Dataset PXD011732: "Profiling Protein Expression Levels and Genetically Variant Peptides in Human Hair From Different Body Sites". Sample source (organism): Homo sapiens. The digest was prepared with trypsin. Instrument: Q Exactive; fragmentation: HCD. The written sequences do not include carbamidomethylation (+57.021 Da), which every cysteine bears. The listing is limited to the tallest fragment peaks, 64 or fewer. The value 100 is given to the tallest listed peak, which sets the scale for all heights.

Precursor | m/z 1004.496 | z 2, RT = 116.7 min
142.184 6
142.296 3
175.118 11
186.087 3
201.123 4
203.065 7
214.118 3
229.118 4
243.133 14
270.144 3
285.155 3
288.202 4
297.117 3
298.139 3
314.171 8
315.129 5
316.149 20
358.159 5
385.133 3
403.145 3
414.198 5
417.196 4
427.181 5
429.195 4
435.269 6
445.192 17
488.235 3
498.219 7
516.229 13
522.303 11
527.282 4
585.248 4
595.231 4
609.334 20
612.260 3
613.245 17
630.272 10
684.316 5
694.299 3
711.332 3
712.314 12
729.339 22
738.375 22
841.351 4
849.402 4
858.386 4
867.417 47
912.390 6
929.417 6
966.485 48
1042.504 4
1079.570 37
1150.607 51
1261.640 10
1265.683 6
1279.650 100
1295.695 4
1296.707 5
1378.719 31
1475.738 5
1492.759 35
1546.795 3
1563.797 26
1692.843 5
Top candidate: SDLEANVEALVEESSFLR (0.99)
Modifications: none; Theoretical neutral mass: 2006.9797 Da; Matched intensity: 93%; Backbone bonds with an ion: 16 of 17; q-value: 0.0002; From protein: Keratin, type II cuticular Hb5 (KRT85, P78386); Protein's organism: Homo sapiens; Measured neutral mass: 2006.977 Da; Order taken from the database: S1-D2
Ions assigned:
- 175.118: y1
- 288.202: y2
- 435.269: y3
- 522.303: y4
- 609.334: y5
- 738.375: y6
- 867.417: y7
- 966.485: y8
- 1079.570: y9
- 1150.607: y10
- 1279.650: y11
- 1378.719: y12
- 1492.759: y13
- 1563.797: y14
- 1692.843: y15
- 203.065: b2
- 316.149: b3
- 445.192: b4
- 516.229: b5
- 630.272: b6
- 729.339: b7
- 858.386: b8
- 929.417: b9
- 1042.504: b10
- 849.402: y7-H2O
- 1261.640: y11-H2O
- 1475.738: y13-NH3
- 298.139: b3-H2O
- 427.181: b4-H2O
- 498.219: b5-H2O
- 612.260: b6-H2O
- 613.245: b6-NH3
- 711.332: b7-H2O
- 712.314: b7-NH3
- 841.351: b8-NH3
- 912.390: b9-NH3
- 417.196: a4
- 488.235: a5
- 186.087: AN internal
- 201.123: DL-CO internal
- 214.118: NV internal
- 229.118: DL internal
- 243.133: LE internal
- 285.155: ANV internal
- 297.117: EAN-H2O internal
- 314.171: LEA internal
- 315.129: EAN internal
- 358.159: DLE internal
- 414.198: EANV internal
- 429.195: DLEA internal